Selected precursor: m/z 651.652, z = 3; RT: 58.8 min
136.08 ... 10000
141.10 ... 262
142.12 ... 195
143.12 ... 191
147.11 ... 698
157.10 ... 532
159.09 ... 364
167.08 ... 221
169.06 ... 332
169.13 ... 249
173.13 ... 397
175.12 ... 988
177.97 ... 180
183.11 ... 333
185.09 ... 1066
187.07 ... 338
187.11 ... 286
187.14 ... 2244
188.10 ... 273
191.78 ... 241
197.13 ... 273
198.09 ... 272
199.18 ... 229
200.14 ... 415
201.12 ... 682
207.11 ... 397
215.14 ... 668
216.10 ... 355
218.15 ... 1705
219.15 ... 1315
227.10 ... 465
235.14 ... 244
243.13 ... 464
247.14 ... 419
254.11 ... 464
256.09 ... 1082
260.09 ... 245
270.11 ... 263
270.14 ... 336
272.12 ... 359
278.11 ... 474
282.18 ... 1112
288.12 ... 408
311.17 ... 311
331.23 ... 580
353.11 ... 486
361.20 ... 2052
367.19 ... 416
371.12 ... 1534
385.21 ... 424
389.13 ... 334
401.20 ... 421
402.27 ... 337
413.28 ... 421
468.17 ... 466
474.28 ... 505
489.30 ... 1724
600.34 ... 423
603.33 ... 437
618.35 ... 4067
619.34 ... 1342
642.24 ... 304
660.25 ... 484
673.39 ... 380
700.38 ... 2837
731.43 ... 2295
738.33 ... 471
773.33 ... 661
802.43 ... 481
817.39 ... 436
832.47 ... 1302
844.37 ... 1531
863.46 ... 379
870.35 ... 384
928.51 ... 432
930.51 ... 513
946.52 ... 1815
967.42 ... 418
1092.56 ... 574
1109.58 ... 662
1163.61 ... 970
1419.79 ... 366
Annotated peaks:
147.11  y1+ +K
218.15  y2+ +A
331.23  y3+ +I
402.27  y4+ +A
489.30  y5+ +S
618.35  y6+ +E
731.43  y7+ +I
832.47  y8+ +T
946.52  y9+ +N
1109.58  y10+ +Y
187.07  b2+ +EG
389.13  b4+ +SD
660.25  b7+ +PSS
773.33  b8+ +L
844.37  b9+ +A
200.14  y2-H2O+
201.12  y2-NH3+
600.34  y6-H2O+
928.51  y9-H2O+
1092.56  y10-NH3+
1163.61  y11-NH3+
169.06  b2-H2O+
256.09  b3-H2O+
371.12  b4-H2O+
468.17  b5-H2O+
642.24  b7-H2O+
157.10  internal-PS-CO
167.08  internal-PS-H2O
185.09  internal-PS
187.14  internal-TI-CO
188.10  internal-NT-CO
197.13  internal-TI-H2O
198.09  internal-NT-H2O
215.14  internal-TI
216.10  internal-NT
243.13  internal-IE
254.11  internal-PSS-H2O
260.09  internal-GSD
270.11  internal-ESA-H2O
272.12  internal-PSS
278.11  internal-YN
288.12  internal-ESA
385.21  internal-PSSL
401.20  internal-IESA
136.08  immonium Y
Putative peptide: EGSDPSSLAYNTIESAIAK, 0.99
Intensity explained: 68%
Protein: Signal recognition particle receptor FtsY (ftsY, O25458)
Position in protein: 149-167
Order taken from the database: E1-G2, S3-D4, P5-S7

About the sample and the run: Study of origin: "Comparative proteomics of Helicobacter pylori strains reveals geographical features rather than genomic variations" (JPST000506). Proteins were digested with trypsin.